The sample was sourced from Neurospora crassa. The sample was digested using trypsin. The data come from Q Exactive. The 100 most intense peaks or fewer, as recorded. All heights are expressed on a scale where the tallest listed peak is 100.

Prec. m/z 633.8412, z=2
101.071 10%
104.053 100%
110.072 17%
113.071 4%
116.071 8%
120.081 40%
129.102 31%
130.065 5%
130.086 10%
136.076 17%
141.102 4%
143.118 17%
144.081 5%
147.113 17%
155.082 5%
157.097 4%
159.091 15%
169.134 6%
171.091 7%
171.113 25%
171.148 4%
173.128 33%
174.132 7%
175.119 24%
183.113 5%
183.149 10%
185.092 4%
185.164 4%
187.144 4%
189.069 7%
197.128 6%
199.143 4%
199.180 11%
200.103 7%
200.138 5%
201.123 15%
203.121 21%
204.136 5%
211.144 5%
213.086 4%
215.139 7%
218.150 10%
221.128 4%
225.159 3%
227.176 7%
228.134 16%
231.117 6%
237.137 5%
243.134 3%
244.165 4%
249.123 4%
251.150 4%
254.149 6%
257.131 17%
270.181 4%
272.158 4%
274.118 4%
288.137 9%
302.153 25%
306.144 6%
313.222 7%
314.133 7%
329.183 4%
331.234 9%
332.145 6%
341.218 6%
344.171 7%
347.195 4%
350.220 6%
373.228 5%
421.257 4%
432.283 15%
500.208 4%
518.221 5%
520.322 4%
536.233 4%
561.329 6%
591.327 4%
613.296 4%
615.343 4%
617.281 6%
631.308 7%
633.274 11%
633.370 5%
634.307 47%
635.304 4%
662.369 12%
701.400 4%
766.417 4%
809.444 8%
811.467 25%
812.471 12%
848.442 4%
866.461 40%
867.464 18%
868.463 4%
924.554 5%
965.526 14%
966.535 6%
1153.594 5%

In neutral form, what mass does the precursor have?
That works out to 1265.668 Da: (m/z − 1.00728) × 2.

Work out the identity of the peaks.
| m/z | ion |
|---|---|
| 147.113 | y(1) +K |
| 218.150 | y(2) +A |
| 331.234 | y(3) +L |
| 432.283 | y(4) +T |
| 561.329 | y(5) +E |
| 662.369 | y(6) +T |
| 809.444 | y(7) +F |
| 866.461 | y(8) +G |
| 965.526 | y(9) +V |
| 1153.594 | y(11) +GM |
| 171.113 | b(2) +LG |
| 302.153 | b(3) +M |
| 129.102 | y(1)-H2O |
| 130.086 | y(1)-NH3 |
| 200.138 | y(2)-H2O |
| 201.123 | y(2)-NH3 |
| 313.222 | y(3)-H2O |
| 848.442 | y(8)-H2O |
| 143.118 | a(2) |
| 288.137 | GMV internal |
| 306.144 | GFT internal |
| 314.133 | TET-H2O internal |
| 332.145 | TET internal |
| 104.053 | immonium M |
| 120.081 | immonium F |
| 867.464 | y(8) iso1 |
| 868.463 | y(8) iso2 |
| 966.535 | y(9) iso1 |

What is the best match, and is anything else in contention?
LGMVGFTETLAK - 99%

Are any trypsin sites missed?
Zero missed sites.